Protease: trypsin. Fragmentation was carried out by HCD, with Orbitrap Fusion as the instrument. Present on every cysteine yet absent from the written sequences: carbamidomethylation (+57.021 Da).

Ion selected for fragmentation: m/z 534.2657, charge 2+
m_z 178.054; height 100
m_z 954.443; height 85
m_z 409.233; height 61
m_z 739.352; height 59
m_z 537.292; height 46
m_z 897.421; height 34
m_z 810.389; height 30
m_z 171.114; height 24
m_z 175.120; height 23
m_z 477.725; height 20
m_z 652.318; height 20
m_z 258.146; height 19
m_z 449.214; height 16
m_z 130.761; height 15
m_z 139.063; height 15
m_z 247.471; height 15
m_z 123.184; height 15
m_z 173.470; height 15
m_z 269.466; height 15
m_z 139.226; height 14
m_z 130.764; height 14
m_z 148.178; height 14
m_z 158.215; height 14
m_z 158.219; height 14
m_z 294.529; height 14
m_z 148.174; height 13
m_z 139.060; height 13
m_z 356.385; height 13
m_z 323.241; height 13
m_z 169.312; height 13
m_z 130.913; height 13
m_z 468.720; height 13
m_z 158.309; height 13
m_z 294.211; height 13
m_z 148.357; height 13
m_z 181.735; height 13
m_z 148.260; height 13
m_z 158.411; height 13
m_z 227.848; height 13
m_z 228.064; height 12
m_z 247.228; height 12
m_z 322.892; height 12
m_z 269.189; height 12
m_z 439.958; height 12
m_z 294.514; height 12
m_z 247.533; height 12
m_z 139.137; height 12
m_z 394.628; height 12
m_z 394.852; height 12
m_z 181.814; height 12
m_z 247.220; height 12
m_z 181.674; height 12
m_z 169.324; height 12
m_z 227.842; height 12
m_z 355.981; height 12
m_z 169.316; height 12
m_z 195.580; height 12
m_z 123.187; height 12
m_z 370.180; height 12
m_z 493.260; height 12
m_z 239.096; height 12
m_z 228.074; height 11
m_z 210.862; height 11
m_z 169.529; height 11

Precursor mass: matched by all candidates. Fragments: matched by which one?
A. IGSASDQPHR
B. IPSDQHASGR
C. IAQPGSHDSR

IGSASDQPHR (A).

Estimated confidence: secure
Peak labels: 171.114 is b2, 175.120 is y1, 258.146 is b3, 370.180 is y6^2+, 409.233 is y3, 449.214 is y8^2+, 468.720 is y9-H2O^2+, 477.725 is y9^2+, 537.292 is y4, 652.318 is y5, 739.352 is y6, 810.389 is y7, 897.421 is y8, 954.443 is y9